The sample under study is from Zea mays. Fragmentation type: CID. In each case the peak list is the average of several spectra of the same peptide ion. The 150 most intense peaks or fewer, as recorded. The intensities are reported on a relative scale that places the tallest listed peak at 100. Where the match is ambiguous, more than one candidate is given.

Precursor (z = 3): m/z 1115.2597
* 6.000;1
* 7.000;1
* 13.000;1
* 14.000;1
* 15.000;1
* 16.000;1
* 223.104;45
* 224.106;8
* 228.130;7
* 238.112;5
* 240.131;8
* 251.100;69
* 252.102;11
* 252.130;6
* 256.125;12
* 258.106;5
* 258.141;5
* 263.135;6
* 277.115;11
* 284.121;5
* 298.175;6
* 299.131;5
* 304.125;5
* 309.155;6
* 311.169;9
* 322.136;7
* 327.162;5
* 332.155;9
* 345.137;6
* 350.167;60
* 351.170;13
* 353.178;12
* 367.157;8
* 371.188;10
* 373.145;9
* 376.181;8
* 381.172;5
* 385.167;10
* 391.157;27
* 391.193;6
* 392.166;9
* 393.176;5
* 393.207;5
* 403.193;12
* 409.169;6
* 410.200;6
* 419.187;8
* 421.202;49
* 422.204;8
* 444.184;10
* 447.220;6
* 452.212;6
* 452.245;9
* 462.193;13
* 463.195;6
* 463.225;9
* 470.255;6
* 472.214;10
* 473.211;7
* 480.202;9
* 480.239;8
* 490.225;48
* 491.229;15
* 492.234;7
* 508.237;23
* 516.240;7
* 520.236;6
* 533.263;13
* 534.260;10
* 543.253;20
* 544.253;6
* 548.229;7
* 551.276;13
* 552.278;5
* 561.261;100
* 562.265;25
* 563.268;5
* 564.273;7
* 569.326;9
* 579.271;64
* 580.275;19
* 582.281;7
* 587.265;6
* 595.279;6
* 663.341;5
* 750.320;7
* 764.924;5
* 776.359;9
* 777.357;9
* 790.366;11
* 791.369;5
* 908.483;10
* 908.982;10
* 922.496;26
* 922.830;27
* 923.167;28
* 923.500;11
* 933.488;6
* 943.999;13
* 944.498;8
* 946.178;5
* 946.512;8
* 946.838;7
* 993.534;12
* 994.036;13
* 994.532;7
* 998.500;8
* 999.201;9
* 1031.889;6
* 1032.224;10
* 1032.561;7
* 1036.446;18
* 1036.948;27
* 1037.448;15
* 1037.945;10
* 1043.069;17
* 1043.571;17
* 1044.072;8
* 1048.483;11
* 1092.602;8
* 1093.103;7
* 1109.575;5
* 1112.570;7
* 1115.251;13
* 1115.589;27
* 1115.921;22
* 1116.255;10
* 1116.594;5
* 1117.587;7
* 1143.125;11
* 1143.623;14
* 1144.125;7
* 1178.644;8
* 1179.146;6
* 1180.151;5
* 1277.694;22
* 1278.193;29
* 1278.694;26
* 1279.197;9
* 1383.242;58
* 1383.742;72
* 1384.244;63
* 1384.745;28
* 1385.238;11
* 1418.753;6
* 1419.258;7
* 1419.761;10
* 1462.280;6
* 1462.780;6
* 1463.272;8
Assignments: 223.104 (a_2), 224.106 (a_2 13C), 228.130 (int. VAG), 238.112 (int. SAP-H2O), 240.131 (int. VAS-H2O), 251.100 (b_2), 252.102 (b_2 13C), 256.125 (int. SAP), 258.141 (int. VAS), 263.135 (int. YV), 304.125 (int. FSS-H2O), 309.155 (int. PNP), 322.136 (int. FSS), 327.162 (int. ASAP), 332.155 (b_3-H2O), 350.167 (b_3), 351.170 (b_3 13C), 371.188 (int. PTAT), 393.176 (int. AFSS), 393.207 (a_4), 403.193 (b_4-H2O), 410.200 (int. PNPT), 421.202 (b_4), 422.204 (b_4 13C), 470.255 (int. PTATV), 480.239 (a_5), 490.225 (b_5-H2O), 491.229 (b_5-H2O 13C), 492.234 (b_5-H2O 13C2), 508.237 (b_5), 551.276 (a_6), 552.278 (a_6 13C), 561.261 (b_6-H2O), 562.265 (b_6-H2O 13C), 563.268 (b_6-H2O 13C2), 569.326 (int. PTATVV), 579.271 (b_6), 580.275 (b_6 13C), 582.281 (int. PNPTAT), 764.924 (y_15 2+), 790.366 (b_8), 791.369 (b_8 13C), 908.483 (y_18 2+), 908.982 (y_18 2+ 13C), 943.999 (y_19 2+), 944.498 (y_19 2+ 13C), 993.534 (y_20 2+), 994.036 (y_20 2+ 13C), 994.532 (y_20 2+ 13C2), 1031.889 (y_32 3+), 1032.224 (y_32 3+ 13C), 1032.561 (y_32 3+ 13C2), 1043.069 (y_21 2+), 1043.571 (y_21 2+ 13C), 1044.072 (y_21 2+ 13C2), 1092.602 (y_22 2+), 1093.103 (y_22 2+ 13C), 1109.575 (precursor-NH3 3+), 1115.251 (precursor 3+), 1115.589 (precursor 3+ 13C), 1115.921 (precursor 3+ 13C2), 1116.255 (precursor 3+ 13C3), 1117.587 (y_11), 1143.125 (y_23 2+), 1143.623 (y_23 2+ 13C), 1144.125 (y_23 2+ 13C2), 1178.644 (y_24 2+), 1179.146 (y_24 2+ 13C), 1277.694 (y_26 2+), 1278.193 (y_26 2+ 13C), 1278.694 (y_26 2+ 13C2), 1279.197 (y_26 2+ 13C3), 1383.242 (y_28 2+), 1383.742 (y_28 2+ 13C), 1384.244 (y_28 2+ 13C2), 1384.745 (y_28 2+ 13C3), 1418.753 (y_29 2+), 1419.258 (y_29 2+ 13C), 1419.761 (y_29 2+ 13C2), 1462.280 (y_30 2+), 1462.780 (y_30 2+ 13C), 1463.272 (y_30 2+ 13C2)
Top hit: SYVASAPNPTATVVVAGTEVGVRPSPVVAAFSSR
Chance of being right: 0.90
PTMs: none; Monoisotopic mass: 3342.7572 Da; Explained intensity: 69%; Bonds covered: 15 of 33; Order not shown by the fragments: S1-Y2, P7-N8, P9-T10, G17-E19, V20-R23, P24-R34